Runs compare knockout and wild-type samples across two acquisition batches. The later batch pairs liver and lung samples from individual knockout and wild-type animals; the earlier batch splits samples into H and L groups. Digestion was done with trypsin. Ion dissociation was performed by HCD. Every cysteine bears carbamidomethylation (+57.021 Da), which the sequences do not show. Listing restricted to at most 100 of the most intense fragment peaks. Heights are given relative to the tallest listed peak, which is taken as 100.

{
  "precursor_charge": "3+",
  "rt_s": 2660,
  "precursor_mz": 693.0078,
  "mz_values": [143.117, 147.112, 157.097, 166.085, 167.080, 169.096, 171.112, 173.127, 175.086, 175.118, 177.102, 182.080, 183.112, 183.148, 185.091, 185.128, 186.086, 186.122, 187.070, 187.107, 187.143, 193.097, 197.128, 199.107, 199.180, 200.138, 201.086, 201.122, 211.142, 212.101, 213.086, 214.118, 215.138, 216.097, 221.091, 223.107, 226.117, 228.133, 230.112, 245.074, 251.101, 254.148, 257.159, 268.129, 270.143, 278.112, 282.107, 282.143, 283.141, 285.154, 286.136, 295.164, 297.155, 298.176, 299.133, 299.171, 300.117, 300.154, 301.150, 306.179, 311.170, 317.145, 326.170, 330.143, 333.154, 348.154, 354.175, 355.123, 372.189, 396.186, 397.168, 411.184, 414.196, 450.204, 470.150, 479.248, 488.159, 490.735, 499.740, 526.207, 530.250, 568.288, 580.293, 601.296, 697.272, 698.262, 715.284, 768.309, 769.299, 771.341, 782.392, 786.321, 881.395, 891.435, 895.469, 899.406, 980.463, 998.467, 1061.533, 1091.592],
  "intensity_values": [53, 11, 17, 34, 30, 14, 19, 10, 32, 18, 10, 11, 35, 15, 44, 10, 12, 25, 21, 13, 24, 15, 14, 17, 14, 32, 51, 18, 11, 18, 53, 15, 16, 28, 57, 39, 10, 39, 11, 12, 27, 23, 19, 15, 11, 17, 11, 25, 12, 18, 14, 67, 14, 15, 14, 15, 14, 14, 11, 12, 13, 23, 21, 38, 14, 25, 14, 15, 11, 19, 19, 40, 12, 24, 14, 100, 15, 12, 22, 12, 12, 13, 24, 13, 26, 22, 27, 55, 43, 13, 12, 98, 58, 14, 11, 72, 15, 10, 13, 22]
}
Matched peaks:
| m/z | ion |
|---|---|
| 186.086 | internal-AGG |
| 200.138 | a2+ |
| 214.118 | internal-GGV |
| 228.133 | b2+ |
| 282.143 | b3-NH3+ |
| 285.154 | internal-VAGG |
| 286.136 | internal-VAD |
| 295.164 | y2+ |
| 299.133 | internal-SQT-H2O |
| 299.171 | b3+ |
| 300.154 | internal-DAL |
| 301.150 | internal-GGVS |
| 317.145 | internal-SQT |
| 330.143 | internal-PSY-H2O |
| 348.154 | internal-PSY |
| 372.189 | internal-GVSQ |
| 396.186 | b4-H2O+ |
| 397.168 | b4-NH3+ |
| 414.196 | b4+ |
| 479.248 | y4+ |
| 526.207 | b5-NH3+ |
| 580.293 | y5+ |
| 697.272 | b7-H2O+ |
| 698.262 | b7-NH3+ |
| 715.284 | b7+ |
| 768.309 | b8-H2O+ |
| 769.299 | b8-NH3+ |
| 786.321 | b8+ |
| 881.395 | b9-H2O+ |
| 899.406 | b9+ |
| 980.463 | b10-H2O+ |
| 998.467 | b10+ |
Assignment: QVADEGDALVAGGVSQTPSYL
Estimated confidence: 99%
Modifications: none; Chemical formula: C89H141N23O34; Monoisotopic mass: 2076.0011 Da; Precursor error: +0.2 ppm; Intensity explained: 42%; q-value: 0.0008; Measured neutral mass: 2076.002 Da; Specificity: one end was not made by the enzyme; Order not fixed by the main ion series: Q1-V2, E5-D7, A11-Q16, P18-S19, Y20-L21